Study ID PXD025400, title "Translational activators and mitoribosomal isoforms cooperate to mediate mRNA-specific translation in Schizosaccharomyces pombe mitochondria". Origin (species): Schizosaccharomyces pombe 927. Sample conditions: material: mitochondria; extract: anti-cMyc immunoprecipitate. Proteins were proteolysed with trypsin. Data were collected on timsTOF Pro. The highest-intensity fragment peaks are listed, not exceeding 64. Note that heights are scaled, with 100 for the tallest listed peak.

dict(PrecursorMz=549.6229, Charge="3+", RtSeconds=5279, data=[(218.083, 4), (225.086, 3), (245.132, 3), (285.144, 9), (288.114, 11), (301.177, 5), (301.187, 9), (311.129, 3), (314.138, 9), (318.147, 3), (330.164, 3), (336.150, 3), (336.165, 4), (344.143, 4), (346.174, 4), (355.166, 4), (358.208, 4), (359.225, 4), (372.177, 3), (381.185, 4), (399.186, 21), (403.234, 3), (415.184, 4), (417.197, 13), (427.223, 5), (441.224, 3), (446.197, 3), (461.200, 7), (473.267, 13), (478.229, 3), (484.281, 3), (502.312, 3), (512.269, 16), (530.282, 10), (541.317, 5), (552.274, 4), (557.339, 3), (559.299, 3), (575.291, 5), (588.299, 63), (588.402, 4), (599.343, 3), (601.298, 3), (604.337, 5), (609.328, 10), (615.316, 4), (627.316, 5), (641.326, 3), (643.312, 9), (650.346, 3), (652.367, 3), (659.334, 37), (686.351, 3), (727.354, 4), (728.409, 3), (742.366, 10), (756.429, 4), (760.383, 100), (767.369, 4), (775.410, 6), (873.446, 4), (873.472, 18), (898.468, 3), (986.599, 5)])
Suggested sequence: TDISLPFITADATGPK (confident)
Mass error: -5.7 ppm; Share of listed intensity explained: 62%; Backbone bonds with an ion: 9 of 15; From protein: Iron-sulfur cluster biogenesis chaperone, mitochondrial (ssc1, P22774); Residues: 322-337; Taxon: Schizosaccharomyces pombe; Order not fixed by the main ion series: T1-I3, P6-F7, A12-T13, G14-K16
Ion assignments: {"301.187": "y3", "330.164": "b3", "372.177": "y8-17^2", "399.186": "b4-18", "417.197": "b4", "473.267": "y5", "512.269": "b5-18", "530.282": "b5", "559.299": "y11^2", "588.299": "y6", "609.328": "b6-18", "641.326": "y7-18", "650.346": "y13-18^2", "659.334": "y7", "742.366": "y8-18", "760.383": "y8", "873.472": "y9"}